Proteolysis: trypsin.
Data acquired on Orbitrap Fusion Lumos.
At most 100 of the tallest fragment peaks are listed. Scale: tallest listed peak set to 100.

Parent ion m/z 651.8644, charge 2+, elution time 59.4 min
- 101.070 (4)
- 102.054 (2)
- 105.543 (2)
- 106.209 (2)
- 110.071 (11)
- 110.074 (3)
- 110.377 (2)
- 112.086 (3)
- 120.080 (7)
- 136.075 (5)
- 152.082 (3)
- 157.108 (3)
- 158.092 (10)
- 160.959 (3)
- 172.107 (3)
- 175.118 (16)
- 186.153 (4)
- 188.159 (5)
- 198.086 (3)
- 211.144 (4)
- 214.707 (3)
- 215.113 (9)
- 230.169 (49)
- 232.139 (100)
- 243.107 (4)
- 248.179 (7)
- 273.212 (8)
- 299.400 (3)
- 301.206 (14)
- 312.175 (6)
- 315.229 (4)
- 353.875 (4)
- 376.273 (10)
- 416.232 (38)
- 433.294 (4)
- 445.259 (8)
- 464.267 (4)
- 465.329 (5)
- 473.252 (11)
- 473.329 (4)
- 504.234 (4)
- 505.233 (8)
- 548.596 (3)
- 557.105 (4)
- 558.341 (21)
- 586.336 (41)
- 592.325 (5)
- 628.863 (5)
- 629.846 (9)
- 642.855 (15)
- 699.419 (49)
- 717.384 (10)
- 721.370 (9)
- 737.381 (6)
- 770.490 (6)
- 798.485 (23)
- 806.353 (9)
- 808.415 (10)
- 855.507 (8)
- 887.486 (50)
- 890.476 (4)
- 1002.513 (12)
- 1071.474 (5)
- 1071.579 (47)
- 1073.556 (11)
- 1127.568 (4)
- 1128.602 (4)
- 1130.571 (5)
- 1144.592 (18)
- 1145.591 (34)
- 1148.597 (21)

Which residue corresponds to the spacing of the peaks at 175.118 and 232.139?
Observed 57.021, residue mass 57.021, matched to glycine (G).

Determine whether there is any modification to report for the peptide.
Yes; a TMT 6/10/11-plex tag on the N-terminus.

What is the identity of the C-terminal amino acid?
It is arginine (R).

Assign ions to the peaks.
112.086 immonium R-NH3, 157.108 y1-H2O, 158.092 y1-NH3, 175.118 y1, 215.113 y2-NH3, 230.169 intact tag, 232.139 y2, 273.212 a1, 301.206 b1, 416.232 b2, 445.259 a3, 473.252 b3, 505.233 y5, 558.341 a4, 586.336 b4, 642.855 parent-H2O(2+), 699.419 b5, 717.384 y7, 770.490 a6, 798.485 b6, 855.507 b7, 887.486 y9, 1002.513 y10, 1071.579 b9, 1128.602 b10

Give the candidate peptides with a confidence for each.
(+229.16)-ADGILVGTDGR (confidence 99%)

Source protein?
PDZK1-interacting protein 1 (PDZK1IP1, A0ABI7YMN2), residues 96 to 106.

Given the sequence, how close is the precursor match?
m/z calculated: 651.8644. Resulting error: 0.0 ppm.

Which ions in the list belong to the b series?
b1, b2, b3, b4, b5, b6, b7, b9 and b10.